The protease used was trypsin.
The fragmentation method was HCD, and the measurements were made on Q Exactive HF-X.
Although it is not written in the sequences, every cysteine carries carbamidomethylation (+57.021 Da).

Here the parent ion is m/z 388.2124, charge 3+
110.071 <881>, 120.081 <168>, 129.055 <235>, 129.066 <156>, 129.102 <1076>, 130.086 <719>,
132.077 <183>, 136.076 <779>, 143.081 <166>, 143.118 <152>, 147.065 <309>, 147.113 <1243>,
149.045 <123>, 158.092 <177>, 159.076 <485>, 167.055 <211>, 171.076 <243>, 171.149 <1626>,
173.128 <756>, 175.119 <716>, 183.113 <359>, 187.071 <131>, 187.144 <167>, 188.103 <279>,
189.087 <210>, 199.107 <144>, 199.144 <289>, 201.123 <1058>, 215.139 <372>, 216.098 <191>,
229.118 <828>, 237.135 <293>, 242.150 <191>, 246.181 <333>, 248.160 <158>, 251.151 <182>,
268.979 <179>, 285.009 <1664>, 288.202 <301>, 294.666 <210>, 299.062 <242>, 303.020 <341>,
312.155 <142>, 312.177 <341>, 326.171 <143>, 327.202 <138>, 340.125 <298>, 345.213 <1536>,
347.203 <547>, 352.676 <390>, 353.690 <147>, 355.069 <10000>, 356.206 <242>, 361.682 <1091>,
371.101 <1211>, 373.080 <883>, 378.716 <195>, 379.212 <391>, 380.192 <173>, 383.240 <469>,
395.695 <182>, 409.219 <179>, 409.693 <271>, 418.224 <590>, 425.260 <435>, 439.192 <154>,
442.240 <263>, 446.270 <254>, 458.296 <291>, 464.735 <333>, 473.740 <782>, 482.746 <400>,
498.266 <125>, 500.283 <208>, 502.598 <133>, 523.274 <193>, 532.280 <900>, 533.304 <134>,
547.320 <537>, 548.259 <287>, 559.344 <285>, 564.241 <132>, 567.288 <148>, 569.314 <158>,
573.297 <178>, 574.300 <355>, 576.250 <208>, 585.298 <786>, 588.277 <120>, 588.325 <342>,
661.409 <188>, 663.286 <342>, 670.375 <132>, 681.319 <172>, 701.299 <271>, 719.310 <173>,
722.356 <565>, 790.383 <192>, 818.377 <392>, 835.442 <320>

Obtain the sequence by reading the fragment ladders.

A precursor at m/z 388.2124 with charge 3+ means a neutral mass of 1161.615 Da.

In the y series, reading runs from the C-terminus and begins at water plus a proton (19.018):
y1 147.113: +128.095 = K
y2 246.181: +99.068 = V
y3 383.240: +137.059 = H
y4 498.266: +115.026 = D
y5 585.298: +87.032 = S
y6 722.356: +137.058 = H
y7 835.442: +113.086 = L/I
Taking the last y ion from MH+ leaves 327.18 = a gap (residues unknown)

From these steps alone: <gap 327.18>LHSDHVK. Read L as L or I.

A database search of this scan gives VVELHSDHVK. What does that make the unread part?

327.18 = VVE (calculated 327.179)
Peptide mass: 1161.614 Da (calculated).

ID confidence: 99%
Fragment assignments: 147.11 (y1 +K), 246.18 (y2 +V), 383.24 (y3 +H), 498.27 (y4 +D), 585.30 (y5 +S), 722.36 (y6 +H), 361.68 (y6++), 835.44 (y7 +L), 418.22 (y7++), 482.75 (y8++ +E), 532.28 (y9++ +V), 199.14 (b2 +VV), 129.10 (y1-H2O), 130.09 (y1-NH3), 567.29 (y5-H2O), 352.68 (y6-H2O++), 409.22 (y7-H2O++), 473.74 (y8-H2O++), 523.27 (y9-H2O++), 171.15 (a2), 340.13 (HSD internal), 380.19 (ELH internal), 439.19 (SDHV internal), 110.07 (Imm-H)